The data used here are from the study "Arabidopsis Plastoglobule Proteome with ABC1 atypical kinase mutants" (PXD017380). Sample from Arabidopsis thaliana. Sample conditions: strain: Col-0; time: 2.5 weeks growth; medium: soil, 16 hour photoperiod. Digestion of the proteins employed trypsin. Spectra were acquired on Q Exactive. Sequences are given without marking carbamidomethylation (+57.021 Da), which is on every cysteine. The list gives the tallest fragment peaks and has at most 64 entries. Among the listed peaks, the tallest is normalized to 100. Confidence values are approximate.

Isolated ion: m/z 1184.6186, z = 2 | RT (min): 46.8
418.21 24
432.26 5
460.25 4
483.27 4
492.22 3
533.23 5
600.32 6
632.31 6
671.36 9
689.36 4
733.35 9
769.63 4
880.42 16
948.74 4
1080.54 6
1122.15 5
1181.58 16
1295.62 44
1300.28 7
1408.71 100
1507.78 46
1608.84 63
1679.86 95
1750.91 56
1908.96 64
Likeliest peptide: AAFGLGTAATVLNTSLFTVDGGER (confidence 99%)
Mods: none
Precursor error: +6.6 ppm
Backbone bonds with an ion: 14 of 23
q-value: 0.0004
Species: Arabidopsis thaliana
Residues whose order the peaks leave open: A1-L5, G6-T7, S15-L16, G21-R24
Interpreted peaks:
* 1408.71 = y13
* 1679.86 = y16
* 1908.96 = y19
* 1608.84 = y15
* 1750.91 = y17
* 1507.78 = y14
* 1295.62 = y12
* 418.21 = y4
* 1181.58 = y11
* 880.42 = y8
* 671.36 = b8-H2O
* 733.35 = y7
* 1080.54 = y10
* 632.31 = y6
* 600.32 = b7-H2O
* 533.23 = y5
* 460.25 = b5
* 689.36 = b8